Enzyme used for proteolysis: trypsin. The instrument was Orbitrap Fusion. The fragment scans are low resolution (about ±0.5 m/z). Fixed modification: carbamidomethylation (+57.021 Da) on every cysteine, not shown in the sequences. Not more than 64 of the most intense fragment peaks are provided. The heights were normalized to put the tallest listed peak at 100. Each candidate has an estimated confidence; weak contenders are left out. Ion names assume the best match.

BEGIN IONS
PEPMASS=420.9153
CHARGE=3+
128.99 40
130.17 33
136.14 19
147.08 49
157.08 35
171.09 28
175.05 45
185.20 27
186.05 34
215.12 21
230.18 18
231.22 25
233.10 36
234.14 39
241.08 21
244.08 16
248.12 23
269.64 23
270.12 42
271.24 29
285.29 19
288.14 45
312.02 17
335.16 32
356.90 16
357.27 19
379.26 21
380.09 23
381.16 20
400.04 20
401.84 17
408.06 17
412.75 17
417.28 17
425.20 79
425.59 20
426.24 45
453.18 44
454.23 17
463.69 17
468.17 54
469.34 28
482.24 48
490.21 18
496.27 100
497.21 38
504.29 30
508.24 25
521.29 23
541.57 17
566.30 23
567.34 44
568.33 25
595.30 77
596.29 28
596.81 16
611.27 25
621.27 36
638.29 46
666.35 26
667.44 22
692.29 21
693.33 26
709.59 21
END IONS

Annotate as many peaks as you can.
147.08 (y1 +K) | 234.14 (y2 +S) | 335.16 (y3 +T) | 482.24 (y4 +F) | 270.12 (b2 +RI) | 463.69 (b8^2+) | 128.99 (a1 or y1-H2O) | 496.27 (b4 or y9^2+) | 595.30 (y5 or b5) | 666.35 (y6 or b6)

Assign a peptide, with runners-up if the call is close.
RIPEVAIFTSK - confident, 99%

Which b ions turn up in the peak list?
b2 and b8.